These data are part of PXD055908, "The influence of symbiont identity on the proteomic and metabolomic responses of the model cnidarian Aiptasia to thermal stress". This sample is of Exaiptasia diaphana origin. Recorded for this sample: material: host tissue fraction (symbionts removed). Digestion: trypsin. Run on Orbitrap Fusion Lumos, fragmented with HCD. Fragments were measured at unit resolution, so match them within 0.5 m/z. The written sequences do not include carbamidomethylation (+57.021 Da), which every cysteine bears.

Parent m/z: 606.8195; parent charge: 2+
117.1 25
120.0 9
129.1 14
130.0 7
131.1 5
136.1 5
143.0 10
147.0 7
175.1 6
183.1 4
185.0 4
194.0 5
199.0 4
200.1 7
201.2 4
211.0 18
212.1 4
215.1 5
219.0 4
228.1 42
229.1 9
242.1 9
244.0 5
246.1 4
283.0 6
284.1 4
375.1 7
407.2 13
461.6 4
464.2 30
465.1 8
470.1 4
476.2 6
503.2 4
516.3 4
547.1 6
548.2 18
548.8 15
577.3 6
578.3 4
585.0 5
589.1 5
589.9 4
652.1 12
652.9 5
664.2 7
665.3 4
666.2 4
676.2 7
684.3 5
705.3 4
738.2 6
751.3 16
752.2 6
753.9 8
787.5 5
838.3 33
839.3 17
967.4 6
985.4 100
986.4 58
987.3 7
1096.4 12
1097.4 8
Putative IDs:
1. VQFSSSIGPYK (prob. 99%)
PTMs: none | Theoretical neutral mass: 1211.6186 Da | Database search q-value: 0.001 | Species: Exaiptasia diaphana | Observed mass: 1211.624 Da | Order not fixed by the main ion series: V1-Q2, P9-Y10
Assigned peaks: 120.0 = immonium F, 129.1 = y1-18, 136.1 = immonium Y, 147.0 = y1, 200.1 = a2, 211.0 = b2-17, 228.1 = b2, 375.1 = b3, 407.2 = y3, 464.2 = y4, 465.1 = y4+i, 548.2 = y10-18^2, 577.3 = y5, 664.2 = y6, 665.3 = y6+i, 751.3 = y7, 752.2 = y7+i, 838.3 = y8, 839.3 = y8+i, 967.4 = y9-18, 985.4 = y9, 986.4 = y9+i, 1096.4 = y10-17, 1097.4 = y10-17+i